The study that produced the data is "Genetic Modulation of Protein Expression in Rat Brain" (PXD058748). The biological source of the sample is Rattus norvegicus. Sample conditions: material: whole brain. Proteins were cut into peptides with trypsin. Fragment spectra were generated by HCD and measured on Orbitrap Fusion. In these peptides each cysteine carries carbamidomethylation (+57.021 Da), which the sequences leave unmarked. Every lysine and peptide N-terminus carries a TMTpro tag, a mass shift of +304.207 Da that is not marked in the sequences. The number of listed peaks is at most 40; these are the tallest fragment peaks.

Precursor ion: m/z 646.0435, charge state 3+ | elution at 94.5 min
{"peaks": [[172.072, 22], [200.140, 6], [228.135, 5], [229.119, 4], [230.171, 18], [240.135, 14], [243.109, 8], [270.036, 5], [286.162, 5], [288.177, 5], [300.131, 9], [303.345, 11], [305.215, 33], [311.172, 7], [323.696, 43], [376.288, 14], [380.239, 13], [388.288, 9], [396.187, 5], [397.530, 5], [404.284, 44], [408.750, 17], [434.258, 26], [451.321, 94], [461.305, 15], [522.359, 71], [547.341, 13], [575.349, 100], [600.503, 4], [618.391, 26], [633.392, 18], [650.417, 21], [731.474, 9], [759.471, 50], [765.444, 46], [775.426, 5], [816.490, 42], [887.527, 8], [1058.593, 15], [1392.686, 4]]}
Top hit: VGNALGAGNIDQAK [very strong]
Mods: only the fixed ones
Error: +2.7 ppm
Matched intensity: 73%
Cleavages seen: 11 of 13
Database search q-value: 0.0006
From protein: Multidrug and toxin extrusion protein 1 (Slc47a1, Q5I0E9)
Order not shown by the fragments: A4-L5, G8-N9
Fragment ions: 172.072 = int. GN, 200.140 = int. NI-CO, 228.135 = int. NI, 229.119 = int. ID, 243.109 = int. GNA, 300.131 = int. GAGN, 305.215 = whole tag, 376.288 = a1, 404.284 = b1, 451.321 = y1, 461.305 = b2, 522.359 = y2, 575.349 = b3, 633.392 = y3-NH3, 650.417 = y3, 731.474 = a5, 759.471 = b5, 765.444 = y4, 816.490 = b6, 887.527 = b7, 1058.593 = b9